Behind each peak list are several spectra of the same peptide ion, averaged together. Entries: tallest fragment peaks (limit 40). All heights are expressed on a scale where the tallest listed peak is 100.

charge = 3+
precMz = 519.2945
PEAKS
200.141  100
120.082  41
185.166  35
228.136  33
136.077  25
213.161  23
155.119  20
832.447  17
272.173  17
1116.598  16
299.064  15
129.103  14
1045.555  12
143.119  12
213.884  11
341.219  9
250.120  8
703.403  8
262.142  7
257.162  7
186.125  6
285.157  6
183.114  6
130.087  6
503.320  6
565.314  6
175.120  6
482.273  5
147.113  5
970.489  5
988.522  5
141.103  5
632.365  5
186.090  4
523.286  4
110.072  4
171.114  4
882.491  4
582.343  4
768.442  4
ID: (cam)-AVLVAGGVEAEKLDK (prob. 0.99)
Chemical formula: C68H118N18O23; Share of listed intensity explained: 62%; Source protein: DNA-directed RNA polymerase subunit beta (rpoB, P0A8V2); Residues the ladder does not order: A1-V2, G7-V8, K12-L13
Ion assignments:
m/z 147.113: y1
m/z 262.142: y2
m/z 503.320: y4
m/z 632.365: y5
m/z 703.403: y6
m/z 832.447: y7
m/z 988.522: y9
m/z 1045.555: y10
m/z 523.286: y10++
m/z 1116.598: y11
m/z 228.136: b2
m/z 341.219: b3
m/z 129.103: y1-H2O
m/z 130.087: y1-NH3
m/z 200.141: a2
m/z 143.119: int. VA-CO
m/z 171.114: int. VA
m/z 185.166: int. VL-CO
m/z 186.090: int. AGG
m/z 213.161: int. VL
m/z 285.157: int. VAGG

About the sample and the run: Material from Escherichia coli was analysed. Fragment ions were generated by HCD.